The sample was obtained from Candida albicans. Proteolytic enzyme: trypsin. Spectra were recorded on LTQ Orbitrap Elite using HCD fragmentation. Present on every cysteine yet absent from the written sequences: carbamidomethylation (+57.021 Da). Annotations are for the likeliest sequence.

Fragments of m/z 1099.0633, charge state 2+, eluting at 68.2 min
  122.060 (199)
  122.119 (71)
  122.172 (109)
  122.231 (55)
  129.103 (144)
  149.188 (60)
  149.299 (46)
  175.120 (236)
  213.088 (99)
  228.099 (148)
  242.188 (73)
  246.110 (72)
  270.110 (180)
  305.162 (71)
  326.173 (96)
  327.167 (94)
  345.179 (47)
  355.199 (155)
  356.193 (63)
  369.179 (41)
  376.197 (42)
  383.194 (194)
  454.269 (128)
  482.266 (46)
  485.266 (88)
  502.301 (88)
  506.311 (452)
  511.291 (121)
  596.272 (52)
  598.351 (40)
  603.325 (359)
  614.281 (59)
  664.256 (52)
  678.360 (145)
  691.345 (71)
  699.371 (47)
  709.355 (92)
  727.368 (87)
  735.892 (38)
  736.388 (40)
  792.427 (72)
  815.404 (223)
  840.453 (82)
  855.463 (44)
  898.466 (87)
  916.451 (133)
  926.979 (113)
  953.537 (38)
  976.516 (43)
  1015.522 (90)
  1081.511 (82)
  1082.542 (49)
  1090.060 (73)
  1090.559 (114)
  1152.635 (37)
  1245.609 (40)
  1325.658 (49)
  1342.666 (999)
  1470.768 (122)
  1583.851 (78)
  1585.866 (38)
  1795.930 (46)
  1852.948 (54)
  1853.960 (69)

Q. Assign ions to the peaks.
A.
175.120,y1+ +R
376.197,y3+ +NS
603.325,y5+ +NI
815.404,y7+ +PD
916.451,y8+ +T
1015.522,y9+ +V
1245.609,y11+ +TE
1342.666,y12+ +P
1470.768,y13+ +K
735.892,y13++
1583.851,y14+ +L
792.427,y14++
1795.930,y16+ +PD
898.466,y16++
1852.948,y17+ +G
926.979,y17++
976.516,y18++ +V
246.110,b3+ +GST
345.179,b4+ +V
614.281,b7+ +GPD
727.368,b8+ +L
855.463,b9+ +K
228.099,b3-H2O+
327.167,b4-H2O+
596.272,b7-H2O+
709.355,b8-H2O+
699.371,a8+
1090.060,parent-H2O++
1090.559,parent-NH3++
213.088,internal-PD
242.188,internal-LK
270.110,internal-GPD
326.173,internal-PDL
355.199,internal-TVGP
369.179,internal-VGPD
383.194,internal-GPDL
454.269,internal-PDLK
736.388,y13++ iso1
1853.960,y17+ iso1

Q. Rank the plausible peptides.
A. {"GSTVGPDLKPTEVTPDNINSR": 0.99}

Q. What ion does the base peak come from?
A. The annotation at m/z 1342.666 is y12+, which stands for the last 12 residues (PTEVTPDNINSR), charge 1+.

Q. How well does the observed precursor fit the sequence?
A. Calculation gives m/z 1099.0584, hence an error of +4.5 ppm.

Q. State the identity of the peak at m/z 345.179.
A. The ion observed at m/z 345.179 is b4+. It represents the first 4 residues (GSTV), charge 1+.